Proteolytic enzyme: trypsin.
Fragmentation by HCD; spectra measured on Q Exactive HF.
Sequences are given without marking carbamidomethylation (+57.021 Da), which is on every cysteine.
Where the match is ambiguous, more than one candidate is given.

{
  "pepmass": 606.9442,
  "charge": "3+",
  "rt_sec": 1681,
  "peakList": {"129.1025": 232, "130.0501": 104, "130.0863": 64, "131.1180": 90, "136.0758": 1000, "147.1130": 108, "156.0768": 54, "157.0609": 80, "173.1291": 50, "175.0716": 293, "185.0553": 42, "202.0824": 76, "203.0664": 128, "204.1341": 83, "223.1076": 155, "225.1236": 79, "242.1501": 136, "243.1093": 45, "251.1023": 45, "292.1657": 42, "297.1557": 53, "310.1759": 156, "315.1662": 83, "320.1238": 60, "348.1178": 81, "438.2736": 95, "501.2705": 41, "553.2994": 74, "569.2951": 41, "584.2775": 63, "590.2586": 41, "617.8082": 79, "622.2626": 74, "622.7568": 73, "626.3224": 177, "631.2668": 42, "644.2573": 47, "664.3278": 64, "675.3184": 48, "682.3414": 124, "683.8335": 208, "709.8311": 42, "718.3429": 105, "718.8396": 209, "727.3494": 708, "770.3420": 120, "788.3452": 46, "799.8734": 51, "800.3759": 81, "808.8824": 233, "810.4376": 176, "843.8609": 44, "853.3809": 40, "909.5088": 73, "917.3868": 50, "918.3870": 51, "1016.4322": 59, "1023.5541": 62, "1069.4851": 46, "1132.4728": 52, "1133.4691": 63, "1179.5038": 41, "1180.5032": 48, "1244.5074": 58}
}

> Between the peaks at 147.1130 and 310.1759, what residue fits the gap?
A difference of 163.0629 is observed; it matches tyrosine (Y), residue mass 163.0633.

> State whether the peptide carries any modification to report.
No, none.

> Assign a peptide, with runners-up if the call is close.
  DSYSDNNNVKEDKYK (almost certain, 99%)

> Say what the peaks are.
y1-H2O 129.1025, y1-NH3 130.0863, Y immonium 136.0758, y1 147.1130, a2 175.0716, b2-H2O 185.0553, b2 203.0664, internal SY-CO 223.1076, internal SY 251.1023, y2-H2O 292.1657, y2 310.1759, b3-H2O 348.1178, y3 438.2736, internal KEDK 501.2705, y4 553.2994, y9++ 569.2951, y10-NH3++ 617.8082, y10++ 626.3224, y5-H2O 664.3278, y11-NH3++ 675.3184, y5 682.3414, y11++ 683.8335, y12-H2O++ 718.3429, y12-NH3++ 718.8396, y12++ 727.3494, y13-H2O++ 799.8734, y13-NH3++ 800.3759, y13++ 808.8824, y6 810.4376, y7 909.5088, y8 1023.5541